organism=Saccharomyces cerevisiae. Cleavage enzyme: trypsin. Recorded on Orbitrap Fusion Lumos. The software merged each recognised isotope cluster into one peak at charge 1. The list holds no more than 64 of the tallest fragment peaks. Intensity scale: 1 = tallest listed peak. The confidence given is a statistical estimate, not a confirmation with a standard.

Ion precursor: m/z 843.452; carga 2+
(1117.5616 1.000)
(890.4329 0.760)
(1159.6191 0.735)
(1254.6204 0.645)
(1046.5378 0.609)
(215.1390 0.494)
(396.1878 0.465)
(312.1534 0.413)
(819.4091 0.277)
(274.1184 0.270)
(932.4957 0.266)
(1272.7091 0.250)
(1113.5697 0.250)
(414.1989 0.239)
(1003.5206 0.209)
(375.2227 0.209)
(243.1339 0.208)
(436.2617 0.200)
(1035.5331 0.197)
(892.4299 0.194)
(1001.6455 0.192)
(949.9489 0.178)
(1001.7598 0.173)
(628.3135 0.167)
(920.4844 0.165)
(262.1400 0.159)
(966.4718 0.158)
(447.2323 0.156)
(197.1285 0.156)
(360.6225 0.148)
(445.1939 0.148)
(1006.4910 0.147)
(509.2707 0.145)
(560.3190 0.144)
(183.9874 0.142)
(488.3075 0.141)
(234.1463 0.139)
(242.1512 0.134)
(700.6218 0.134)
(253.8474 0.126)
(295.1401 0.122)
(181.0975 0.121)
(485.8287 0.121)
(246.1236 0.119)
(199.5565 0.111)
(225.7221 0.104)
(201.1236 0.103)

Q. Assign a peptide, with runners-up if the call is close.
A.
1) PTNTLLNLSDEIIDK [0.99]

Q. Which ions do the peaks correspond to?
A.
b2-H2O+: 181.0975
y2+: 262.1400
b3-H2O+: 295.1401
y3+: 375.2227
b4-H2O+: 396.1878
b4+: 414.1989
internal LSDE: 445.1939
y4+: 488.3075
b5-H2O+: 509.2707
y7+: 819.4091
y8+: 932.4957
y9+: 1046.5378
y10+: 1159.6191
y11+: 1272.7091

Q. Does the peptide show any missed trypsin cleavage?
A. No missed cleavages.

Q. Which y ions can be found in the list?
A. y2, y3, y4, y7, y8, y9, y10 and y11.